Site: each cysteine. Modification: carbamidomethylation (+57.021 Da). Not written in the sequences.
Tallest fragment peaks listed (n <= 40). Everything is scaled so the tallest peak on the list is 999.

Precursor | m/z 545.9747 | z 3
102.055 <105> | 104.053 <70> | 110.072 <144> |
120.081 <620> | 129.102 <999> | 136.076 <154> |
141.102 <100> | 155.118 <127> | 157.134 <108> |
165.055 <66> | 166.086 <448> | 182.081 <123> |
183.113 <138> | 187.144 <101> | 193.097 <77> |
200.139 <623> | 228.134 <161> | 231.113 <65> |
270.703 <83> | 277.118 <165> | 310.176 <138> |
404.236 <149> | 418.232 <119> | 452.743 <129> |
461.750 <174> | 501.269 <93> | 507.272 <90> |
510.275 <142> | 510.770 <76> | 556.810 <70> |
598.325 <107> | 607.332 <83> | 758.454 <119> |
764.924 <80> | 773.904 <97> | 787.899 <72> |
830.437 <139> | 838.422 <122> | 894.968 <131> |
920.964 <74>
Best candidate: RGKLLSNDEVTIKY (prob. 90%)
Modifications: none | Theoretical neutral mass: 1634.8992 Da | Precursor mass error: +1.9 ppm | Source protein: Protein TFG (TFG, Q92734) | Position in protein: 45-58 | Precursor neutral mass: 1634.902 Da | Residues the ladder does not order: R1-E9
Peaks accounted for: 182.081 is y1, 310.176 is y2, 507.272 is b9++, 556.810 is b10++, 607.332 is b11++, 598.325 is b11-H2O++, 102.055 is E immonium, 136.076 is Y immonium

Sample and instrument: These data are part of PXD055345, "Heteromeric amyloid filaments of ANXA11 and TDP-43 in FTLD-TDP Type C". Sample species: Homo sapiens. Experimental condition: material: prefrontal cortex, sarkosyl-insoluble filament extract; clinical group: FTLD-TDP type C; extract: sarkosyl-insoluble, chymotrypsin digest; fraction: 4. Proteins were subjected to digestion with chymotrypsin. The peptide ions were fragmented by HCD; the mass spectrometer was Q Exactive Plus.